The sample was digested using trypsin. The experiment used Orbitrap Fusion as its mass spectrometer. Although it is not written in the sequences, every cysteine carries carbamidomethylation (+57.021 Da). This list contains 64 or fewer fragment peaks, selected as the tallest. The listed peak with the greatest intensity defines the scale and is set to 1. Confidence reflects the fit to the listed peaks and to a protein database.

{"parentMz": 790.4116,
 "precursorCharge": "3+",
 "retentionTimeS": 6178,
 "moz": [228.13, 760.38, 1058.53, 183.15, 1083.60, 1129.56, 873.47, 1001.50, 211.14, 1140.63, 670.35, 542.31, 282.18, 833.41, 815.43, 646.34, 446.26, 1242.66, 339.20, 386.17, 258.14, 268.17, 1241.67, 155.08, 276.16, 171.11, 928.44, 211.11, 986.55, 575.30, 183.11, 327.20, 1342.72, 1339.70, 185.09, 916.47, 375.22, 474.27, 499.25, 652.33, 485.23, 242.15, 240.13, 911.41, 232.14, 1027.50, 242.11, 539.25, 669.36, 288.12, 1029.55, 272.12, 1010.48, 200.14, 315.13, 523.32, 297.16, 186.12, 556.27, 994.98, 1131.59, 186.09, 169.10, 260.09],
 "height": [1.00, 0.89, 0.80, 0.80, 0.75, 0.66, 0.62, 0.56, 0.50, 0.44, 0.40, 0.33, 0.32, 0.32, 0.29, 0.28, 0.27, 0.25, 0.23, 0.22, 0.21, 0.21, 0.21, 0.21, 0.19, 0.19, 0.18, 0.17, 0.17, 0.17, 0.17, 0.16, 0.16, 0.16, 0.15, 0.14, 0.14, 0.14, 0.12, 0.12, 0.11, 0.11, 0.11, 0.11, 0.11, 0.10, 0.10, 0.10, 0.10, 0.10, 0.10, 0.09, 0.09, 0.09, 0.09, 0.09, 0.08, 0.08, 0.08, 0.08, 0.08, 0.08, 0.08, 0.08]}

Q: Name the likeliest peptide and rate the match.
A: LNVGDGLSDGVTTGPLINAEAVEK
Estimated confidence: very high

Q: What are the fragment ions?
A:
155.08  int(GP)
171.11  int(GL)
183.15  int(PL-CO)
186.09  int(NA)
200.14  a2
211.11  b2-NH3
211.14  int(PL)
228.13  b2
258.14  y2-H2O
260.09  int(SDG)
268.17  int(GPL)
272.12  int(VGD)
276.16  y2
315.13  int(NAE)
327.20  b3
375.22  y3
386.17  int(NVGD)
446.26  y4
499.25  b5
539.25  b6-NH3
542.31  y10(2+)
556.27  b6
575.30  y5
646.34  y6
652.33  b7-NH3
669.36  b7
760.38  y7
873.47  y8
911.41  b10-NH3
928.44  b10
986.55  y9
1010.48  b11-NH3
1027.50  b11
1083.60  y10
1140.63  y11
1241.67  y12
1342.72  y13

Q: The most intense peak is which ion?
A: What appears at m/z 228.13 is b2, namely the first 2 residues (LN), charge 1+.